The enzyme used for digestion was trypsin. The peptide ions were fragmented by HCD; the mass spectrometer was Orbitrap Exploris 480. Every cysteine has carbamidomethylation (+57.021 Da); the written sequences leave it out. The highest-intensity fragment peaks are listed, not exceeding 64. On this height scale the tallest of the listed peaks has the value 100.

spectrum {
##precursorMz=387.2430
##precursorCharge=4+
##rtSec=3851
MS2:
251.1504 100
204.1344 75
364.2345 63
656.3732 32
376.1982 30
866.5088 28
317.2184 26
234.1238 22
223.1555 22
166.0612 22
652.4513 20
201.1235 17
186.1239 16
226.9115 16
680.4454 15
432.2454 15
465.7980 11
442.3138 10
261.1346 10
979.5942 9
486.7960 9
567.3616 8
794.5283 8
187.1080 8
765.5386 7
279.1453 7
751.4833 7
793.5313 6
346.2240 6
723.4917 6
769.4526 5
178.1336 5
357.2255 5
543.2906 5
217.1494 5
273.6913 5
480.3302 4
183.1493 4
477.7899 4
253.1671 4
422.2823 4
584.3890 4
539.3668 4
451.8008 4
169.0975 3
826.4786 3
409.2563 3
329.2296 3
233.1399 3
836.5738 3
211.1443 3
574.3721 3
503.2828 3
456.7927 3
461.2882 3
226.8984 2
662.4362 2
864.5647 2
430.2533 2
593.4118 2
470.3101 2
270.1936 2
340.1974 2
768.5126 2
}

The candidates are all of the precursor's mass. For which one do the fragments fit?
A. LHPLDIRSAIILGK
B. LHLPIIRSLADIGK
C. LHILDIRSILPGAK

LHLPIIRSLADIGK, listed as B. How many b and y ions does each candidate match? 4 for A, 12 for B and 2 for C.

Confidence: very strong
Peak identities: int. LP-CO at 183.15 | y2-H2O at 186.12 | y2-NH3 at 187.11 | int. SL at 201.12 | y2 at 204.13 | int. LP at 211.14 | a2 at 223.16 | b2-H2O at 233.14 | b2 at 251.15 | int. IR at 270.19 | y3 at 317.22 | b3-H2O at 346.22 | int. IRS at 357.23 | b3 at 364.23 | b7^2 at 422.28 | y8^2 at 430.25 | y4 at 432.25 | b8-H2O^2 at 456.79 | b4 at 461.29 | b8^2 at 465.80 | int. IIRS at 470.31 | y9-H2O^2 at 477.79 | int. PIIR at 480.33 | y9^2 at 486.80 | y5 at 503.28 | int. PIIRS at 567.36 | b5 at 574.37 | int. PIIRSL at 680.45